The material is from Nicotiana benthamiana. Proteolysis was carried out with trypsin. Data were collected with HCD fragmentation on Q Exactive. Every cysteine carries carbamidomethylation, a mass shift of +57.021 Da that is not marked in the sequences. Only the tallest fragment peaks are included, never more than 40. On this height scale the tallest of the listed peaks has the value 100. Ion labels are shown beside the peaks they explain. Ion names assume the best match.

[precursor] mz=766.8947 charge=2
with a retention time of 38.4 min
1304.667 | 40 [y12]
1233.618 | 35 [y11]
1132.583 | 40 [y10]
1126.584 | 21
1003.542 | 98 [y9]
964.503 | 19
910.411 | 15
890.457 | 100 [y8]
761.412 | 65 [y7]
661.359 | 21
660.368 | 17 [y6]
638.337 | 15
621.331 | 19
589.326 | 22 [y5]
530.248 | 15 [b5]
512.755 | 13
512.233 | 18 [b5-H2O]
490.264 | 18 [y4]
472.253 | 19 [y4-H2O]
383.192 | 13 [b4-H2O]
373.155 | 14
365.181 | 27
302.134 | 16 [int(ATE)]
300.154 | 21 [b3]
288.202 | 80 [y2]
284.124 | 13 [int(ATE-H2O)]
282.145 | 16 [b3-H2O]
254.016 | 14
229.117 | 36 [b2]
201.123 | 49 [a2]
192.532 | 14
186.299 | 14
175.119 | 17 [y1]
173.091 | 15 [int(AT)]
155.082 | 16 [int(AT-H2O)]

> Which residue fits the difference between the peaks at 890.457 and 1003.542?
The distance between the peaks is 113.085, which fits the residue mass of leucine or isoleucine (L/I), 113.084.

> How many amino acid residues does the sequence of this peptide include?
Residues: 14.

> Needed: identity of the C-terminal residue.
It is arginine (R).

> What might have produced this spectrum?
EVATEIETAVSDLR
P(correct): 99%
Alternatives: n/a

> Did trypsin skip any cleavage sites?
None present.

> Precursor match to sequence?
Computed m/z 766.8938, giving +1.2 ppm error.